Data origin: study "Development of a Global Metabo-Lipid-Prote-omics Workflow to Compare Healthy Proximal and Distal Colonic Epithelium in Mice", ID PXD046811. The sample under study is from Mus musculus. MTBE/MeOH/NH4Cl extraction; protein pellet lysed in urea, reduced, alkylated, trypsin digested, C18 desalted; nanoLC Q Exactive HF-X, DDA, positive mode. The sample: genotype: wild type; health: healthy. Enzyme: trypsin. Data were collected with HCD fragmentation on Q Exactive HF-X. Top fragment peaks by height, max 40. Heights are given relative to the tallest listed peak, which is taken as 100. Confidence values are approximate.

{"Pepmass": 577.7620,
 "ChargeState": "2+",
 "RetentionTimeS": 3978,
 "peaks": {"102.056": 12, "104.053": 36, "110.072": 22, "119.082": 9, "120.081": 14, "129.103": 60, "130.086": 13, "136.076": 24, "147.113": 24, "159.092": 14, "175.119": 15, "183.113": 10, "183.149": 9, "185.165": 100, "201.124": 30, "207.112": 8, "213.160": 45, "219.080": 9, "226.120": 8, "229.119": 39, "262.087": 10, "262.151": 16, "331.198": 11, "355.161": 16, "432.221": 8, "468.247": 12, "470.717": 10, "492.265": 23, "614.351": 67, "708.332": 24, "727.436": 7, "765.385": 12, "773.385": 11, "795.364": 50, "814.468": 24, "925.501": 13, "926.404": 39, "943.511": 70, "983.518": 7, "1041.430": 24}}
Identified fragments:
- y1 +R, 175.119
- y3 +QE, 432.221
- y5 +EF, 708.332
- y6 +S, 795.364
- y7 +M, 926.404
- y8 +D, 1041.430
- b2 +LD, 229.119
- a2, 201.124
- Imm-E, 102.056
- Imm-M, 104.053
- Imm-F, 120.081
ID: LDMSEFQER - 99%
Mods: none
Molecular formula: C48H75N13O18S
Precursor error: +1.8 ppm
Intensity explained: 31%
Bonds covered: 6 of 8
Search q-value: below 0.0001
From protein: Mitochondrial disaggregase (Clpb, Q60649)
Location: 379-387
Organism: Mus musculus
Another precursor seems to contribute: LVESLPQEIK, charge 2, m/z 578.33; its peaks: y1 147.113, b2 213.160, y5 614.351, y6 727.436, y7 814.468, y8 943.511